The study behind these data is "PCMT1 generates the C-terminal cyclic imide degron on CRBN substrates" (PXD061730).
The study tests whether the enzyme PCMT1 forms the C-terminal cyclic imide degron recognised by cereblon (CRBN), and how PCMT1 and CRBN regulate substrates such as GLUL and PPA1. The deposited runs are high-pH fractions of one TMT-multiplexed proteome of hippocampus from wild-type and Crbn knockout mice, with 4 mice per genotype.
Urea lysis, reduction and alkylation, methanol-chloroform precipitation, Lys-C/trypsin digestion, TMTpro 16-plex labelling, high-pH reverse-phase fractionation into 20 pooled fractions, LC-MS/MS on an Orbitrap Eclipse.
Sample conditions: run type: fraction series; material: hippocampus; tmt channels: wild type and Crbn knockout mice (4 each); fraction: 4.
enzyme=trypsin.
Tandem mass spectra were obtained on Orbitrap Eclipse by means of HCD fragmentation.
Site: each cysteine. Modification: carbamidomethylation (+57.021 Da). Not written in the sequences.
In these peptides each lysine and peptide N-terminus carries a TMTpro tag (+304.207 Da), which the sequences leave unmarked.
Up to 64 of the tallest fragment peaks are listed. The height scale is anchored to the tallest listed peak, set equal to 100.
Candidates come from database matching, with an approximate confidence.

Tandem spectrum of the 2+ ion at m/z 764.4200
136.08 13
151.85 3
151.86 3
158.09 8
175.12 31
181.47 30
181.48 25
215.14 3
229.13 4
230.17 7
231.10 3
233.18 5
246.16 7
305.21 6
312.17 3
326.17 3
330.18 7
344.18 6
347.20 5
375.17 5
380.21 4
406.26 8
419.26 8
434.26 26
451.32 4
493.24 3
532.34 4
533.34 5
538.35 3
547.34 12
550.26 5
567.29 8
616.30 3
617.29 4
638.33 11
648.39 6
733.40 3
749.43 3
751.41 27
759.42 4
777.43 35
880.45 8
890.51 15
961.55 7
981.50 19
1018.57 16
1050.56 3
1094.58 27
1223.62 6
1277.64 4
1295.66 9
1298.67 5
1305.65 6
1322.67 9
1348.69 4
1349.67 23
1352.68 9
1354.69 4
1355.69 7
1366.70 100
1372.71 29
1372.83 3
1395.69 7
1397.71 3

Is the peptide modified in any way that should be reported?
The answer is no.

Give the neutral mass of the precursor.
Mass (neutral) 1526.825 Da, computed as (m/z − 1.00728) × 2.

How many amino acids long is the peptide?
11 residues in total.

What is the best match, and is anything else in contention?
EITELAGYTAR, probability 99%

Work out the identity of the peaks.
136.08 -> Y immonium, 158.09 -> y1-NH3, 175.12 -> y1, 215.14 -> int. IT, 229.13 -> y2-NH3, 231.10 -> int. TE, 246.16 -> y2, 305.21 -> whole tag, 326.17 -> int. ITE-H2O, 330.18 -> y3-NH3, 344.18 -> int. ITE, 347.20 -> y3, 406.26 -> a1, 434.26 -> b1, 493.24 -> y4-NH3, 547.34 -> b2, 550.26 -> y5-NH3, 567.29 -> y5, 638.33 -> y6, 648.39 -> b3, 733.40 -> y7-H2O, 749.43 -> a4, 751.41 -> y7, 759.42 -> b4-H2O, 777.43 -> b4, 880.45 -> y8, 890.51 -> b5, 961.55 -> b6, 981.50 -> y9, 1018.57 -> b7, 1094.58 -> y10

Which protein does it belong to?
ATP-binding cassette sub-family D member 2 (Abcd2, Q61285, Mus musculus), residues 414 to 424.